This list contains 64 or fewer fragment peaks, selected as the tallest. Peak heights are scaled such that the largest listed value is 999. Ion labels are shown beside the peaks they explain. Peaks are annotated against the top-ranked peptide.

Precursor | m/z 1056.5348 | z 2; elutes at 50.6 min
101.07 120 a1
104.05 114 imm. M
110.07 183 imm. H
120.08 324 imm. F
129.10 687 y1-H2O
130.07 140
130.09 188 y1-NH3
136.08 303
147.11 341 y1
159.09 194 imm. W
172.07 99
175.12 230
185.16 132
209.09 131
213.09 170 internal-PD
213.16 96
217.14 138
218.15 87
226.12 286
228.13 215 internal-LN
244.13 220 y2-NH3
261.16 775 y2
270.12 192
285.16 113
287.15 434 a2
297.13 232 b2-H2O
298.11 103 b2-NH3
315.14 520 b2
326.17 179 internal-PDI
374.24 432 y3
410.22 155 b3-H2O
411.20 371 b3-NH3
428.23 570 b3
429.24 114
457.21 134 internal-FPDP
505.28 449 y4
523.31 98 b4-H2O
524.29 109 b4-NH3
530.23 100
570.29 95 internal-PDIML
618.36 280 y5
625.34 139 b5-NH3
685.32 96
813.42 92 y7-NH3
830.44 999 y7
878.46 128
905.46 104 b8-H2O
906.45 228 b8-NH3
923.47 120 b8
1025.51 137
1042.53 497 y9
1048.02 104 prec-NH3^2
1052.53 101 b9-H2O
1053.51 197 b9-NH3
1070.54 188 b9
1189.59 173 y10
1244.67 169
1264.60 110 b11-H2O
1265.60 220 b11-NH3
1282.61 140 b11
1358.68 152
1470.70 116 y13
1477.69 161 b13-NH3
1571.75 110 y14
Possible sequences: {"QWLLTSGHFPDPDIMLNK": 0.99}
Modified residues: none
Precursor error: +1.9 ppm
Explained intensity: 80%
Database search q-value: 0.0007
Measured neutral mass: 2111.055 Da

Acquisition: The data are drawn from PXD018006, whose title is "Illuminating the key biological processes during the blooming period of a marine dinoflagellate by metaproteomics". The biological source of the sample is Prorocentrum donghaiense. Sample details: material: cells (field phytoplankton); setting: coastal sea, dinoflagellate bloom area; extract: tryptic peptides, high-pH reversed-phase fraction. Proteins were proteolysed with trypsin. Spectra were recorded on Q Exactive HF using HCD fragmentation.